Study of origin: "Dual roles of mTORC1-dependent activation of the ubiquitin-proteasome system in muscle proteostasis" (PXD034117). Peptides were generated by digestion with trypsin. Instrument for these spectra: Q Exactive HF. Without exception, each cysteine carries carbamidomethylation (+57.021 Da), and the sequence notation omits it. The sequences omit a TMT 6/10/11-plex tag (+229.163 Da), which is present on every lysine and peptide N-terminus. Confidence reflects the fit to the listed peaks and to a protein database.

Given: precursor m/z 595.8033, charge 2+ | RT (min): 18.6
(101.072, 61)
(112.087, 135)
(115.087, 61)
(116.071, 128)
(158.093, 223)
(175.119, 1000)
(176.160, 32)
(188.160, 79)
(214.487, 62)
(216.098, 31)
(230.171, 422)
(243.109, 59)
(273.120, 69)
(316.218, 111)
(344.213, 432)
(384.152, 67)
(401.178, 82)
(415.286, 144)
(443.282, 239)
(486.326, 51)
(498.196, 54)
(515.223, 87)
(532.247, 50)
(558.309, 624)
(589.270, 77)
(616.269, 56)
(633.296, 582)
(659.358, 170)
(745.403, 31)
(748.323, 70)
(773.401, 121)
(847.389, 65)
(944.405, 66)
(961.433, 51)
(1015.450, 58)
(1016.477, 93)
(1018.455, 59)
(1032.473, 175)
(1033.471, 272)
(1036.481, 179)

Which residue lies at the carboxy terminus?
Arginine (R)

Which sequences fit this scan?
- NVDTNQDR - 99%

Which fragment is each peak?
y1 175.119, y4 532.247, y5 633.296, y6 748.323, y7 847.389, b1 344.213, b2 443.282, b3 558.309, b4 659.358, b5 773.401, b7 1016.477, y1-NH3 158.093, y2-NH3 273.120, y3-NH3 401.178, y4-NH3 515.223, y5-NH3 616.269, a1 316.218, a2 415.286, a5 745.403, int(TN) 216.098, int(NQ) 243.109, Q immonium 101.072, R-NH3 immonium 112.087, whole tag 230.171

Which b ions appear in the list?
b1, b2, b3, b4, b5 and b7.